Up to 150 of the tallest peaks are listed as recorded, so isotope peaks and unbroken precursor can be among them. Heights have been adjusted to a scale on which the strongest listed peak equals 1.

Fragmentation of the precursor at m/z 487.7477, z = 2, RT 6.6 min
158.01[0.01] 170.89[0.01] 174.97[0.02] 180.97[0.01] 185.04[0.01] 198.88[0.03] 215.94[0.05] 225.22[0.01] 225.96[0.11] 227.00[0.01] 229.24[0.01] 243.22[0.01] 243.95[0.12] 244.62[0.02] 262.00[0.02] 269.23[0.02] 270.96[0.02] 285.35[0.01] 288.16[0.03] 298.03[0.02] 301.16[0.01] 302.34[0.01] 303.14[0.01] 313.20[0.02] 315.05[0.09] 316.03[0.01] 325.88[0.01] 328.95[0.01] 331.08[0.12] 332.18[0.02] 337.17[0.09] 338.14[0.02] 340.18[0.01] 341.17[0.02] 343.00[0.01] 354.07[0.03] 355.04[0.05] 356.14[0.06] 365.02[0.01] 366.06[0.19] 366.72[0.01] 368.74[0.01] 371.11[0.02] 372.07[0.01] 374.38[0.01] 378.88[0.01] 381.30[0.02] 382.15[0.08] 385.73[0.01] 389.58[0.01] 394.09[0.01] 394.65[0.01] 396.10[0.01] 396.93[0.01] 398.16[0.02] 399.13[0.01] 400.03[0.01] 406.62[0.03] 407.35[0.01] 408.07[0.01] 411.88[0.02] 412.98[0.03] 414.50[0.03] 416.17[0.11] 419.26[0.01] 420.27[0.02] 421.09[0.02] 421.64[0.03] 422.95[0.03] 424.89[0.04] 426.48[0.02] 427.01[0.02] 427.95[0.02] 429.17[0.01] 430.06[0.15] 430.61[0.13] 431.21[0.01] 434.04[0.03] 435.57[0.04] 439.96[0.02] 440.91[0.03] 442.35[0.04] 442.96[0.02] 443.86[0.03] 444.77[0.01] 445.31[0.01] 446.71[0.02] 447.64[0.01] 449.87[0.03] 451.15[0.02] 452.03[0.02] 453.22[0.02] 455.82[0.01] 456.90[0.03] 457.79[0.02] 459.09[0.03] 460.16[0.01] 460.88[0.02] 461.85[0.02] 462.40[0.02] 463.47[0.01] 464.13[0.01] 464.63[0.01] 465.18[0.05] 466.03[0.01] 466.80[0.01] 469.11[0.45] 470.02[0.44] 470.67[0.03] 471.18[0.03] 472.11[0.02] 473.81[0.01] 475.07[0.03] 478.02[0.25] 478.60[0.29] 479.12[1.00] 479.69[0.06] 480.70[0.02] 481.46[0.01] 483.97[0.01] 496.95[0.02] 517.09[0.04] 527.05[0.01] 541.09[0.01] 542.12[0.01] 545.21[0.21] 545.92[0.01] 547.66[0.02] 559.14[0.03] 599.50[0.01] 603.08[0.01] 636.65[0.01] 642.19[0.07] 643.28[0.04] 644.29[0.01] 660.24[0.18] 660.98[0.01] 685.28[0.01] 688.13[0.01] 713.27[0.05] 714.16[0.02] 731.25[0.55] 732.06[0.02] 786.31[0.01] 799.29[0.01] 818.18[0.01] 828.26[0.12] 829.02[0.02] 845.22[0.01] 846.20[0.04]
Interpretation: NEADELRK, probability 0.90
Modifications: none
Molecular formula: C39H67N13O16
Intensity explained: 37%
Backbone bonds with an ion: 6 of 7
Order not fixed by the main ion series: L6-R7
Identified fragments: y3 (416.17) | y4 (545.21) | y5 (660.24) | y5++ (331.08) | y6 (731.25) | y6++ (366.06) | y7++ (430.61) | b2 (243.95) | b3 (315.05) | b4 (430.06) | b5 (559.14) | b7 (828.26) | y3-H2O (398.16) | y5-H2O (642.19) | y6-H2O (713.27) | b2-H2O (225.96) | b4-NH3 (412.98) | a2 (215.94) | parent-H2O++ (478.60) | y6-H2O iso1 (714.16) | y6 iso1 (732.06)

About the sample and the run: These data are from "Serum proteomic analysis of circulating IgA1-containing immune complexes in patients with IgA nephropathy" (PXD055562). Species sampled: Homo sapiens. Peptides were generated by digestion with trypsin. Acquired on LTQ Orbitrap Velos. MS2 resolution: low (0.5 m/z tolerance).